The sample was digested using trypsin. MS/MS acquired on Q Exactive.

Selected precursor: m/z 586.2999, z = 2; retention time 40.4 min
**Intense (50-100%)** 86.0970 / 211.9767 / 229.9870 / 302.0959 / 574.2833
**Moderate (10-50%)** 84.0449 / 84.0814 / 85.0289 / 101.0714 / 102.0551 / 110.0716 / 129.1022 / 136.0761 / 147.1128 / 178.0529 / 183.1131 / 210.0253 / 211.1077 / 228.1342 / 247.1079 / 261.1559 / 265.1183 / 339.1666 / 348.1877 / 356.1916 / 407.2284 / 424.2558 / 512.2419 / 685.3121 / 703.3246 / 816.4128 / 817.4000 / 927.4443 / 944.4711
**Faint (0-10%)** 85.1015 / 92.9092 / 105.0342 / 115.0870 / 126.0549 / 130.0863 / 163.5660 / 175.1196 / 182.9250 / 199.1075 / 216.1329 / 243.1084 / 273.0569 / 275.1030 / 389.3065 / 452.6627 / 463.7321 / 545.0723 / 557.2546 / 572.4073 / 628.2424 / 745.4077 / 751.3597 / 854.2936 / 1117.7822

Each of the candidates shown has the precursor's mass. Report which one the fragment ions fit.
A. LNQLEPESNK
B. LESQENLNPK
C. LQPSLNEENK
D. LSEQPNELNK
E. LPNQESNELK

(A)

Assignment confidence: firm, 99%
Identified fragments: immonium E-H2O (84.0449); immonium K-NH3 (84.0814); immonium L/I (86.0970); immonium Q (101.0714); immonium E (102.0551); y1-H2O (129.1022); y1-NH3 (130.0863); y1 (147.1128); b2-NH3 (211.1077); b2 (228.1342); y2 (261.1559); b3-NH3 (339.1666); y3 (348.1877); b3 (356.1916); y8-H2O²⁺ (463.7321); y5-NH3 (557.2546); y5 (574.2833); y6-H2O (685.3121); y6 (703.3246); y7 (816.4128); y8-NH3 (927.4443); y8 (944.4711)